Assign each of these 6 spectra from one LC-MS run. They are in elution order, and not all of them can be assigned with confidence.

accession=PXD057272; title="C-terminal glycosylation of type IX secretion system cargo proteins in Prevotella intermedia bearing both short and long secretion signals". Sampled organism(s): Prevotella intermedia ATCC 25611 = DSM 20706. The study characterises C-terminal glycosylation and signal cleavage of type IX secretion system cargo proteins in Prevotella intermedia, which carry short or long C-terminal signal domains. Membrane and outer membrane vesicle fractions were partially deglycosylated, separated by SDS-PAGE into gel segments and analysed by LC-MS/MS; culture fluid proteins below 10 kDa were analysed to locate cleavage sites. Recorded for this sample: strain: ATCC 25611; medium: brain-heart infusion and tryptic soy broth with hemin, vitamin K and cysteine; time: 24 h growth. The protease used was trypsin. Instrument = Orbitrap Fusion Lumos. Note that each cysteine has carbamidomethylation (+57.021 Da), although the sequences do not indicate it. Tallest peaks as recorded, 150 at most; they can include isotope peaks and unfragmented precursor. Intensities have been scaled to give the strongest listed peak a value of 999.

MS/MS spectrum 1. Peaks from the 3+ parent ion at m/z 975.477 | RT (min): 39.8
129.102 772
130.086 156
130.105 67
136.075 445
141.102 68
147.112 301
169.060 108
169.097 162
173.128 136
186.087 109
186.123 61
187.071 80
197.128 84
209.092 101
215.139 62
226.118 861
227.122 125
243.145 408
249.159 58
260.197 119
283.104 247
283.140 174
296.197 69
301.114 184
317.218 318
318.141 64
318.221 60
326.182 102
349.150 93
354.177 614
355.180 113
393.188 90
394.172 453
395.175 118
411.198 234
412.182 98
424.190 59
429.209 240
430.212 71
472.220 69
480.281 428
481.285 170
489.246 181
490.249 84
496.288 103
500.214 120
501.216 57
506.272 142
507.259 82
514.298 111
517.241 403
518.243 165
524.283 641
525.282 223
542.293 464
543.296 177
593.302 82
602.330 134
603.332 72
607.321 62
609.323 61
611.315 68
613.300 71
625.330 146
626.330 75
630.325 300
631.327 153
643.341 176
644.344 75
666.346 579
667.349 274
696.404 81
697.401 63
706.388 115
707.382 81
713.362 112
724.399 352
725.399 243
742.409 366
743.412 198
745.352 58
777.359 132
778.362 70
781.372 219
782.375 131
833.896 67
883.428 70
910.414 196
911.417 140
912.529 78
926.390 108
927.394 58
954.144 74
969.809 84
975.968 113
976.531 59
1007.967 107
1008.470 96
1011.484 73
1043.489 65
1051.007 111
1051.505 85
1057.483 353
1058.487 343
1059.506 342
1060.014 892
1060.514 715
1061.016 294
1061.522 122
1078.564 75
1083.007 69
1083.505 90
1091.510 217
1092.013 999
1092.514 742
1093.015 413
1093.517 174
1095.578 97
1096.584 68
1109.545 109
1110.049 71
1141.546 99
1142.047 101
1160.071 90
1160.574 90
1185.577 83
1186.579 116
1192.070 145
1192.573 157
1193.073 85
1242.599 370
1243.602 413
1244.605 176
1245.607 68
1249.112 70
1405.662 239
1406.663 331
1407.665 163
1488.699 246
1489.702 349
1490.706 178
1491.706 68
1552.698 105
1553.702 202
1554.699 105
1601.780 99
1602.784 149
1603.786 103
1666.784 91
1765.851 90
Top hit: EGNKITVPAGQYIM[+15.9949]YGKFEDGEYGIK isolated at M+1, medium; or EGNKITVPAGQ[+0.9840]YIM[+15.9949]YGKFEDGEYGIK, very low
Marked peaks (top candidate): 1092.013: y19++ isotope | 1060.014: y19-CH4SO++ isotope | 226.118: internal PAG | 129.102: y1-H2O+ | 1092.514: y19++ 2nd isotope | 1060.514: y19-CH4SO++ 2nd isotope | 524.283: b5-H2O+ | 354.177: internal PAGQ | 666.346: y6+ | 542.293: b5+ | 136.075: imm(Y) | 480.281: y4+ | 1093.015: y19++ 3rd isotope | 1243.602: y11+ isotope | 517.241: internal PAGQY | 1242.599: y11+ | 742.409: b7+ | 1057.483: y9+ | 724.399: b7-H2O+ | 1489.702: y13-CH4SO+ isotope | 1058.487: y9+ isotope | 1059.506: y19-CH4SO++ | 1406.663: y12+ isotope | 317.218: y3+ | 147.112: y1+ | 630.325: internal PAGQYI | 1061.016: y19-CH4SO++ 3rd isotope | 667.349: y6+ isotope | 283.104: b3-H2O+ | 1488.699: y13-CH4SO+ | 725.399: b7-H2O+ isotope | 429.209: b4+ | 1405.662: y12+ | 411.198: b4-H2O+ | 525.282: b5-H2O+ isotope | 781.372: y7+ | 1091.510: y19++ | 1553.702: y13+ isotope | 743.412: b7+ isotope | 910.414: y8+ | 301.114: b3+ | 1490.706: y13-CH4SO+ 2nd isotope | 543.296: b5+ isotope | 643.341: b6+ | 1244.605: y11+ 2nd isotope | 481.285: y4+ isotope | 518.243: internal PAGQY isotope | 1407.665: y12+ 2nd isotope | 130.086: y1-NH3+ | 631.327: internal PAGQYI isotope | 1602.784: y14-CH4SO+ isotope | 625.330: b6-H2O+ | 911.417: y8+ isotope | 782.375: y7+ isotope | 227.122: internal PAG isotope | 260.197: y2+ | 1186.579: y10+ isotope | 355.180: internal PAGQ isotope | 514.298: a5+ | 169.060: b2-H2O+ | 1552.698: y13+ | 1554.699: y13+ 2nd isotope | 1603.786: y14-CH4SO+ 2nd isotope | 1601.780: y14-CH4SO+ | 412.182: b4-NH3+ | 1095.578: b11+ | 349.150: internal GQY | 1083.505: y19-NH3++ isotope | 1185.577: y10+ | 187.071: b2+ | 644.344: b6+ isotope | 626.330: b6-H2O+ isotope | 430.212: b4+ isotope | 1083.007: y19-NH3++ | 1245.607: y11+ 3rd isotope | 1491.706: y13-CH4SO+ 3rd isotope | 1096.584: b11+ isotope | 130.105: y1-H2O+ isotope | 609.323: y5+ | 318.221: y3+ isotope | 424.190: internal YIM[+15.9949]

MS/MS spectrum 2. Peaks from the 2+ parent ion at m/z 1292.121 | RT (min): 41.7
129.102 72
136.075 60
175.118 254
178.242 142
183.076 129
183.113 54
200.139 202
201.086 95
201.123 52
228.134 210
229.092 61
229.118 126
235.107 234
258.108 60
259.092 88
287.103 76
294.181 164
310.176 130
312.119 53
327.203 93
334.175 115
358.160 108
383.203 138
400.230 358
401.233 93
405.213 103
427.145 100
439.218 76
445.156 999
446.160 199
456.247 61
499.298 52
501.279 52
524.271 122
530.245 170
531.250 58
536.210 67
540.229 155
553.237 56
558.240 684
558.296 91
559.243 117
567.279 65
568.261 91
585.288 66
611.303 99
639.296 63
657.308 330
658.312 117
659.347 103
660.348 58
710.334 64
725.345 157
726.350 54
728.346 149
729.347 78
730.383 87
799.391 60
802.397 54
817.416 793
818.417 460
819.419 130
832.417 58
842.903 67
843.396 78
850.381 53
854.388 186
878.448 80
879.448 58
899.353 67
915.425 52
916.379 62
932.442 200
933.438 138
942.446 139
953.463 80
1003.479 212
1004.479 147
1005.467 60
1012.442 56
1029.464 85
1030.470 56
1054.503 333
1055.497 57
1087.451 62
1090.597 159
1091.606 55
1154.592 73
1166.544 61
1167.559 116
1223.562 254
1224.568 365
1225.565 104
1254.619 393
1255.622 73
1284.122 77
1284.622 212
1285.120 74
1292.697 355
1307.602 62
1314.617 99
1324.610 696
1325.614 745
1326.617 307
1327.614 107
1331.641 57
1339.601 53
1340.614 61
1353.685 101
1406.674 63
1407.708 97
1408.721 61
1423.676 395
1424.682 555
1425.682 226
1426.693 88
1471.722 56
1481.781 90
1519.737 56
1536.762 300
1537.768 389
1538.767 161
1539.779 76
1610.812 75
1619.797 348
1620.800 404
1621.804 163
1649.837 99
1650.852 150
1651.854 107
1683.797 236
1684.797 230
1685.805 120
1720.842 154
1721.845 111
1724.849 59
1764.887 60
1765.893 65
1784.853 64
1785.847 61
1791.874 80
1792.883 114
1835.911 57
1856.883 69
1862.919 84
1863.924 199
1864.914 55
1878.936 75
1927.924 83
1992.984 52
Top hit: [+42.0106]-ASEDLVAATPDTTDLVNYSGAM[+15.9949]KR, very low
Marked peaks: 445.156: b4+ | 558.240: b5+ | 1620.800: y15-CH4SO+ isotope | 1619.797: y15-CH4SO+ | 657.308: b6+ | 175.118: y1+ | 1683.797: y15+ | 1684.797: y15+ isotope | 446.160: b4+ isotope | 530.245: a5+ | 1621.804: y15-CH4SO+ 2nd isotope | 1090.597: y10-CH4SO+ | 540.229: b5-H2O+ | 1720.842: y16-CH4SO+ | 728.346: b7+ | 942.446: y8+ | 183.076: b2-H2O+ | 1685.805: y15+ 2nd isotope | 658.312: b6+ isotope | 559.243: b5+ isotope | 1721.845: y16-CH4SO+ isotope | 358.160: internal EDL | 427.145: b4-H2O+ | 1314.617: b13+ | 201.086: b2+ | 327.203: internal LVN | 1862.919: y18-CH4SO+ | 878.448: y8-CH4SO+ | 729.347: b7+ isotope | 1154.592: y10+ | 1784.853: y16+ | 710.334: b7-H2O+ | 639.296: b6-H2O+ | 1785.847: y16+ isotope | 799.391: b8+ | 136.075: imm(Y) | 531.250: a5+ isotope | 879.448: y8-CH4SO+ isotope | 1471.722: y13+ | 1091.606: y10-CH4SO+ isotope | 312.119: b3-H2O+

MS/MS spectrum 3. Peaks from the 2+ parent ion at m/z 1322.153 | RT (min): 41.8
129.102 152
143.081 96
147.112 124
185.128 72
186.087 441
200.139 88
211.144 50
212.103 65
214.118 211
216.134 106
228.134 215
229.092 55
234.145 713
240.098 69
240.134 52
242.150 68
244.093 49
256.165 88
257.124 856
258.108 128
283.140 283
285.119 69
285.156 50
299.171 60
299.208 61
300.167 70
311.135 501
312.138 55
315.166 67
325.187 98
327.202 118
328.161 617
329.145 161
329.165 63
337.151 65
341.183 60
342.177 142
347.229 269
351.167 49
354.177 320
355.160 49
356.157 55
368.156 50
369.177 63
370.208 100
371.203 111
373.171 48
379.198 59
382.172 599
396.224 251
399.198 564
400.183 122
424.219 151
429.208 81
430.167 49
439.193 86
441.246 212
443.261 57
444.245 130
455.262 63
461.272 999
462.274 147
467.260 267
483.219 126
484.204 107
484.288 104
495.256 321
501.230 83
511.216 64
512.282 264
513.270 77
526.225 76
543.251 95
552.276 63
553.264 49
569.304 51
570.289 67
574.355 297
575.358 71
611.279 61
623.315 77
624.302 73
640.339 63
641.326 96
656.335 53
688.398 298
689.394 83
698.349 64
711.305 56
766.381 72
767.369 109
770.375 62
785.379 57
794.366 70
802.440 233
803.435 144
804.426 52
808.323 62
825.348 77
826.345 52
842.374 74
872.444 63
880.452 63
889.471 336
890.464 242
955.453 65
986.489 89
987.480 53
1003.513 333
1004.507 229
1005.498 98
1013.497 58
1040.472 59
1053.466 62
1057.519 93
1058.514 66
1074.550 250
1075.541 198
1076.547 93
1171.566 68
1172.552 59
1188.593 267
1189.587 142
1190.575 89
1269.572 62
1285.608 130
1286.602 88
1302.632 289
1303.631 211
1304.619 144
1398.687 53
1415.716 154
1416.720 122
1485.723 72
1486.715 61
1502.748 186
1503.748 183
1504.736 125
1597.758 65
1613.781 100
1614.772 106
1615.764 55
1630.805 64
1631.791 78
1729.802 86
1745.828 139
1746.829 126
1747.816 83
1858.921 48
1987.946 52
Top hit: ANAAALQ[+0.9840]GSLDQSLNNANSNNINISK, fairly high
PTMs: deamidation on Q7
Marked peaks: 461.272: y4+ | 257.124: b3+ | 234.145: y2+ | 328.161: b4+ | 382.172: b5-NH3+ | 399.198: b5+ | 311.135: b4-NH3+ | 186.087: b2+ | 889.471: y8+ | 1003.513: y9+ | 495.256: b6-NH3+ | 688.398: y6+ | 574.355: y5+ | 1302.632: y12+ | 347.229: y3+ | 1188.593: y11+ | 512.282: b6+ | 1074.550: y10+ | 802.440: y7+ | 228.134: internal LN | 214.118: internal AAA | 1303.631: y12+ isotope | 1502.748: y14+ | 1503.748: y14+ isotope | 1415.716: y13+ | 129.102: y1-H2O+ | 462.274: y4+ isotope | 1189.587: y11+ isotope | 342.177: internal LNN | 1745.828: y16+ | 444.245: y4-NH3+ | 1285.608: y12-NH3+ | 1746.829: y16+ isotope | 147.112: y1+ | 1416.720: y13+ isotope | 327.202: internal AAAL | 371.203: a5+ | 767.369: b9-H2O+ | 216.134: y2-H2O+ | 1614.772: y15-NH3+ isotope | 484.288: a6+ | 1613.781: y15-NH3+ | 143.081: internal AA | 641.326: b7+ | 1057.519: y10-NH3+ | 986.489: y9-NH3+ | 1286.602: y12-NH3+ isotope | 256.165: internal AAL | 200.139: internal LN-CO | 429.208: internal SLNN | 623.315: b7-H2O+ | 624.302: b7-NH3+ | 185.128: internal AL | 1485.723: y14-NH3+ | 575.358: y5+ isotope | 300.167: a4+ | 240.098: b3-NH3+ | 1171.566: y11-NH3+ | 315.166: internal SLN | 1058.514: y10-NH3+ isotope | 698.349: b8+ | 1630.805: y15+ | 880.452: b10-H2O+ | 329.165: b4+ isotope | 455.262: internal NINI | 872.444: y8-NH3+ | 1486.715: y14-NH3+ isotope | 1013.497: b11+ | 785.379: b9+ | 443.261: y4-H2O+ | 312.138: b4-NH3+ isotope | 229.092: internal NN | 1615.764: y15-NH3+ 2nd isotope | 1398.687: y13-NH3+ | 244.093: internal DQ | 430.167: internal NSNN | 1858.921: y17+ | 373.171: internal GSLD

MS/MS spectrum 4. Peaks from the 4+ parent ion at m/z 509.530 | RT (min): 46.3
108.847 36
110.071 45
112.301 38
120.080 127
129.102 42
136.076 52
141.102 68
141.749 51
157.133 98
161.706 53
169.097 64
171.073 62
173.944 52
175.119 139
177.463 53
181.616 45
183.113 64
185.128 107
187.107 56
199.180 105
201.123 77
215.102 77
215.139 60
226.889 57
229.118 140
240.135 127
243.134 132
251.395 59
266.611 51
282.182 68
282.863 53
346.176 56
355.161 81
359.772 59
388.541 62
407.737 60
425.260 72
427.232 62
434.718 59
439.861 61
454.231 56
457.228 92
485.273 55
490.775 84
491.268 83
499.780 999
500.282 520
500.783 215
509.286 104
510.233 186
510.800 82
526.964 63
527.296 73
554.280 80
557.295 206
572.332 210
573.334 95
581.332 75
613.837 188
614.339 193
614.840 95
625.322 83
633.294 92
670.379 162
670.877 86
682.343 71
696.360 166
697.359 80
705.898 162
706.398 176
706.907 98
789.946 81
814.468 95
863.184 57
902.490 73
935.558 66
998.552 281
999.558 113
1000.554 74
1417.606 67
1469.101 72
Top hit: no reliable match

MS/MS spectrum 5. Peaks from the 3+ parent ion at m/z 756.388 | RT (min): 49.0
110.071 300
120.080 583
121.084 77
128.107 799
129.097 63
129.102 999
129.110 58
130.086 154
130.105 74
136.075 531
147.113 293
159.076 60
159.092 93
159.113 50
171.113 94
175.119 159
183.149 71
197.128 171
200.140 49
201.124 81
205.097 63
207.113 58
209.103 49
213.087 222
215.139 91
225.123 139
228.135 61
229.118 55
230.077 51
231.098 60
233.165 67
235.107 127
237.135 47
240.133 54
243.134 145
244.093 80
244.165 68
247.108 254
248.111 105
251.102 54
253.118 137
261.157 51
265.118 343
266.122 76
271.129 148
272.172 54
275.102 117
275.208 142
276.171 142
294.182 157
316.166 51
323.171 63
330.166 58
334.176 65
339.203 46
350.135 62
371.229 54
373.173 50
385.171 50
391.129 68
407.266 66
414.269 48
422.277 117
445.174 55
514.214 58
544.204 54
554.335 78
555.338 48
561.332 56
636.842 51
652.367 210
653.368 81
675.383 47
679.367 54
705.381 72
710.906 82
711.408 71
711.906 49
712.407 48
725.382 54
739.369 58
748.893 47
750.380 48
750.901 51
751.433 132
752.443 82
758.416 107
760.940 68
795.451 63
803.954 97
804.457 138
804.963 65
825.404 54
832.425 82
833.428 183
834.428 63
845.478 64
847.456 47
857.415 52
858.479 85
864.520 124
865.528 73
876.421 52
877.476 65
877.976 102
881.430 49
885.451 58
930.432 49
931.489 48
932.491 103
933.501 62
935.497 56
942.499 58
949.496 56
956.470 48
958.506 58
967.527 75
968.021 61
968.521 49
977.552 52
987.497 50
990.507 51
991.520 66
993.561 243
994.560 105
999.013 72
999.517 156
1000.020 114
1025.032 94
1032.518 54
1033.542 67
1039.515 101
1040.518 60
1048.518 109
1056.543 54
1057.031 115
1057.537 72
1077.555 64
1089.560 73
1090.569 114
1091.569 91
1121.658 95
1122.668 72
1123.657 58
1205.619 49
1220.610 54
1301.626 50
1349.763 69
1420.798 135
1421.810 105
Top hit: [+42.0106]-LDNEM[+15.9949]SVADLKELVTEFKK, fairly high
PTMs: acetylation on the N-terminus and oxidation on M5
Marked peaks: 129.102: y1-H2O+ | 128.107: a1+ | 120.080: imm(F) | 147.113: y1+ | 993.561: y8+ | 652.367: y5+ | 999.517: y17++ isotope | 130.086: y1-NH3+ | 271.129: b2+ | 243.134: a2+ | 275.208: y2+ | 804.457: y14++ isotope | 253.118: b2-H2O+ | 1420.798: y12+ | 751.433: y6+ | 864.520: y7+ | 422.277: y3+ | 1000.020: y17++ 2nd isotope | 1421.810: y12+ isotope | 994.560: y8+ isotope | 877.976: y15++ isotope | 803.954: y14++ | 1121.658: y9+ | 710.906: y12++ | 752.443: y6+ isotope | 653.368: y5+ isotope | 121.084: imm(F) isotope | 130.105: y1-H2O+ isotope | 865.528: y7+ isotope | 1122.668: y9+ isotope | 999.013: y17++ | 711.408: y12++ isotope | 1349.763: y11+ | 391.129: internal NEM[+15.9949] | 804.963: y14++ 2nd isotope | 877.476: y15++ | 845.478: y15-CH4SO++ | 795.451: y14-NH3++ | 129.110: a1+ isotope | 514.214: b4+ | 330.166: internal VTE | 561.332: y9++ | 371.229: internal LKE | 990.507: y17-NH3++ | 373.173: internal SVAD | 385.171: b3+ | 711.906: y12++ 2nd isotope | 712.407: y12++ 3rd isotope | 750.380: parent-H2O+++ | 675.383: y11++

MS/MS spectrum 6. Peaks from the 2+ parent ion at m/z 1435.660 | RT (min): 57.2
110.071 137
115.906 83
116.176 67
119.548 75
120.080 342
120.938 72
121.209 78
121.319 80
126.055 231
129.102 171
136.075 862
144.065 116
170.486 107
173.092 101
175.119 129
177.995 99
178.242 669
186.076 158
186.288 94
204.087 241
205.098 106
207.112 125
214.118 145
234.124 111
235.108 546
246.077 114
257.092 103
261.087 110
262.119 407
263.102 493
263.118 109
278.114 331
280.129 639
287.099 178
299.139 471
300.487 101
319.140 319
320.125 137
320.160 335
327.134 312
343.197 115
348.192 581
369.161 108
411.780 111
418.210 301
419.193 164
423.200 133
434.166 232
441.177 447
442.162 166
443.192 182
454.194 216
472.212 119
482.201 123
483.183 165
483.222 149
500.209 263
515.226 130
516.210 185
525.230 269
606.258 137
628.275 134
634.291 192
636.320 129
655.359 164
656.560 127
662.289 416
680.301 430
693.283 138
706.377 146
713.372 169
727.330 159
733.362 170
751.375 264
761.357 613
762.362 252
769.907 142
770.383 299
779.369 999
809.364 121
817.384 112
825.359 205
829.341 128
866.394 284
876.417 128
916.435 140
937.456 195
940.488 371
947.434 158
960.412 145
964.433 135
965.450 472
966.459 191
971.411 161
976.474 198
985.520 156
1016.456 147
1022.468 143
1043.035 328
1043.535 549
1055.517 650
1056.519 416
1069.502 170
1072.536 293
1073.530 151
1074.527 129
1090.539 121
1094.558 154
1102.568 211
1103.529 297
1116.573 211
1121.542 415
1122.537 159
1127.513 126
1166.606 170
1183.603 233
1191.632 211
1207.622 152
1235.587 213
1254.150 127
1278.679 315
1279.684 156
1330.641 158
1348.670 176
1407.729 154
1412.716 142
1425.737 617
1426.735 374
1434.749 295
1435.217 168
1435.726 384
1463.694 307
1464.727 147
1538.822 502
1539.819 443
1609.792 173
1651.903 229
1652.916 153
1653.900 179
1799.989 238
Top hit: [+42.0106]-ADKDAHVWGVNLDGNNVNFGVYYNF, very low; or ADK[+42.0106]DAHVWGVNLDGNNVNFGVYYNF, very low
Marked peaks (top candidate): 779.369: b7+ | 136.075: imm(Y) | 280.129: y2+ | 761.357: b7-H2O+ | 263.102: y2-NH3+ | 965.450: b8+ | 441.177: internal YYN | 680.301: b6+ | 662.289: b6-H2O+ | 1121.542: b10+ | 262.119: y2-H2O+ | 120.080: imm(F) | 320.160: internal GVY | 319.140: internal NFG | 1463.694: b13+ | 418.210: internal VNFG | 1103.529: b10-H2O+ | 866.394: b16-NH3++ | 525.230: b5-H2O+ | 751.375: a7+ | 762.362: b7-H2O+ isotope | 454.194: b4-H2O+ | 1235.587: b11+ | 937.456: a8+ | 966.459: b8+ isotope | 443.192: y3+ | 287.099: internal DGN | 1348.670: b12+ | 1122.537: b10+ isotope | 947.434: b8-H2O+ | 483.222: internal GVYY | 1022.468: b9+ | 606.258: y4+ | 110.071: imm(H) | 423.200: internal DAHV | 809.364: b15-NH3++